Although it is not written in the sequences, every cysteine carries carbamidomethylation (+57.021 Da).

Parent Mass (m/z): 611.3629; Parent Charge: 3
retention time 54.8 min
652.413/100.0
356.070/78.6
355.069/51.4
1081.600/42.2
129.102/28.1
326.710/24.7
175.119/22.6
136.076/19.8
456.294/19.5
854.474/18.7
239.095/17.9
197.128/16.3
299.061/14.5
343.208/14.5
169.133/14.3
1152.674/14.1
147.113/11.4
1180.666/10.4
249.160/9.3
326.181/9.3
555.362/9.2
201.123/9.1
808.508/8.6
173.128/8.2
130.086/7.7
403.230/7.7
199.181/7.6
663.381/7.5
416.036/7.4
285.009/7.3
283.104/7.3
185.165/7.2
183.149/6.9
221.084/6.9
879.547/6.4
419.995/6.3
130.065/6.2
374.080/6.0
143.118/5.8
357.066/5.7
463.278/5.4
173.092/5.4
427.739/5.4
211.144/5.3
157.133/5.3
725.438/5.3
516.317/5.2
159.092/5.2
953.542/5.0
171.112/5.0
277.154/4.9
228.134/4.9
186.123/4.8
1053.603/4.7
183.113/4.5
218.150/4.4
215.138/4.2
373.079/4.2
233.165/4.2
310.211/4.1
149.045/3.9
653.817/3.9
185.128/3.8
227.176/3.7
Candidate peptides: {"LLDRVQEVAGVPVLPAR": "firm, 99%"}
PTMs: none
Chemical formula: C82H142N24O23
Theoretical neutral mass: 1831.0680 Da
Mass error: -0.6 ppm
Share of listed intensity explained: 43%
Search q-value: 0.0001
Observed mass: 1831.067 Da
Residues whose order the peaks leave open: D3-Q6, P15-A16
Ions assigned: y1 at 175.119 | a2 at 199.181 | b2 at 227.176 | VAG internal at 228.134 | PVL internal at 310.211 | y3-NH3 at 326.181 | y6^2+ at 326.710 | y3 at 343.208 | b7^2+ at 427.739 | y4 at 456.294 | y5 at 555.362 | y6 at 652.413 | b6 at 725.438 | y8 at 808.508 | b7 at 854.474 | y9 at 879.547 | b8 at 953.542 | a10 at 1053.603 | b10 at 1081.600 | a11 at 1152.674 | b11 at 1180.666

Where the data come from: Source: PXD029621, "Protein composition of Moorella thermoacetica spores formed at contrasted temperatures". The origin of the sample is Moorella thermoacetica ATCC 39073. Sample conditions: strain: ATCC 39073; material: spores; treatment: sporulation at 55 °C; medium: meat liver agar; extract: total spore protein extract. The digest was prepared with trypsin. The measurements used Exactive Plus as the mass spectrometer and HCD for fragmentation.